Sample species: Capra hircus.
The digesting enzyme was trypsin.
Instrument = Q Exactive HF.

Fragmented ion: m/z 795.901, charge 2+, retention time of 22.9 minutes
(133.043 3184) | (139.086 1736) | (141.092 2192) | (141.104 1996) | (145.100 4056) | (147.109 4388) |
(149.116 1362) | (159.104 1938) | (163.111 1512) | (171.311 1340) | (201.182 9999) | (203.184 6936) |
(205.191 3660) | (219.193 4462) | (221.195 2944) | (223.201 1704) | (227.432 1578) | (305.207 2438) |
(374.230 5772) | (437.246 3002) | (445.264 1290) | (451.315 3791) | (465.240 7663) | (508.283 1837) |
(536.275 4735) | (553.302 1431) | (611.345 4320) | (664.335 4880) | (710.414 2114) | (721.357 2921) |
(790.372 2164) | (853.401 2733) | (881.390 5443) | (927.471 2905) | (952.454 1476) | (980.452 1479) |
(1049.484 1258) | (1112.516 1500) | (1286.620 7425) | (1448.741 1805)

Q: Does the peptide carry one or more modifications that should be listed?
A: Yes, the following: an iTRAQ 8-plex tag on the N-terminus, carbamidomethylation on C1, carbamidomethylation on C5, carbamidomethylation on C7 and an iTRAQ 8-plex tag on K8.

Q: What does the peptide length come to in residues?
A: It has 8 residues.

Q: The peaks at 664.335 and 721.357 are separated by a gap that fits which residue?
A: The observed gap, 57.022, agrees with the residue mass of glycine (G), 57.021.

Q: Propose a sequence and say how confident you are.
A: (itraq8)-C(cam)AQGC(cam)VC(cam)K(itraq8)
Match confidence: 99%

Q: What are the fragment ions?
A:
y1: 451.315
y2: 611.345
y3: 710.414
y5: 927.471
b1: 465.240
b2: 536.275
b3: 664.335
b4: 721.357
b5: 881.390
b6: 980.452
a1: 437.246
a2: 508.283
a6: 952.454
imm(C(cam)): 133.043

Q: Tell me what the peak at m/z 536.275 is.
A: The peak at m/z 536.275 is b2: the first 2 residues (CA), charge 1+.

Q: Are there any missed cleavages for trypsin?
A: Missed cleavages: none.

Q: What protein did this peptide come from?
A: Metallothionein (A0A8C2XWP4), residues 280 to 287; it is shared, with other genes numbering 6.